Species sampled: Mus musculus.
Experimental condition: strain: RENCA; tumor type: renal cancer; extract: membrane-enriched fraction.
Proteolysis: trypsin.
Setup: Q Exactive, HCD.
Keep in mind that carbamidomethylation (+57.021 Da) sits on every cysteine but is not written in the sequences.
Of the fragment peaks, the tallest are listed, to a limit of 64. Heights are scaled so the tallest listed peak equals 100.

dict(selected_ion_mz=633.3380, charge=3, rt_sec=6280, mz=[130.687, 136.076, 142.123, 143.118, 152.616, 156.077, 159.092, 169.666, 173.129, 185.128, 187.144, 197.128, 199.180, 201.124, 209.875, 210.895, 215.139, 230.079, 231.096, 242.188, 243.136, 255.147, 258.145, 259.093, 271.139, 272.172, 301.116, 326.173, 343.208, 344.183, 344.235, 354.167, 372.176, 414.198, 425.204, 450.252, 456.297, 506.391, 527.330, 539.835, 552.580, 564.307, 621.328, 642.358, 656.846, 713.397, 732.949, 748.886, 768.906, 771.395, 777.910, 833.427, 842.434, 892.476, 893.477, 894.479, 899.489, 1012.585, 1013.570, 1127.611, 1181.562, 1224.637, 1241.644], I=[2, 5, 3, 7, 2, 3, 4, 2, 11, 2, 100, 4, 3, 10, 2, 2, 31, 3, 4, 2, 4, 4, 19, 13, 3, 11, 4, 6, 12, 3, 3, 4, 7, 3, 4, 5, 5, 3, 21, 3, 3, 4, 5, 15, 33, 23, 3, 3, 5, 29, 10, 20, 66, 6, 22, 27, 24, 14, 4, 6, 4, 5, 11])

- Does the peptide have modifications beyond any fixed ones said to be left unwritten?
  Negative.

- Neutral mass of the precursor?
  It comes to 1896.992 Da, via (m/z − 1.00728) × 3.

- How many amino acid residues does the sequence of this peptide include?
  It has 17 residues.

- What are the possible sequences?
  TLEELANDIKEDAIAPR, probability 99%

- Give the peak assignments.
  internal-LA 185.128, a2 187.144, b2-18 197.128, b2 215.139, internal-ND 230.079, internal-EE-28 231.096, internal-IK 242.188, internal-LE 243.136, y2-17 255.147, internal-KE 258.145, internal-EE 259.093, y2 272.172, internal-AND 301.116, b3-18 326.173, y3 343.208, b3 344.183, internal-LEE-18 354.167, internal-LEE 372.176, internal-LAND 414.198, y8^2 450.252, y4 456.297, y5 527.330, b10^2 564.307, y11^2 621.328, y6 642.358, y12^2 656.846, y13^2 713.397, y14-18^2 768.906, b7 771.395, y14^2 777.910, y15-18^2 833.427, y15^2 842.434, y8 899.489, y9 1012.585, b10 1127.611, y11-17 1224.637, y11 1241.644

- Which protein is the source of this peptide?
  Endothelial cell-selective adhesion molecule (Esam, Q925F2), residues 280 to 296.

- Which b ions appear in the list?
  b2, b3, b7 and b10.

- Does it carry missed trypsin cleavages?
  1, C-terminal to K10.

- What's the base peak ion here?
  The ion at m/z 187.144 is a2, corresponding to the first 2 residues (TL), charge 1+, minus CO.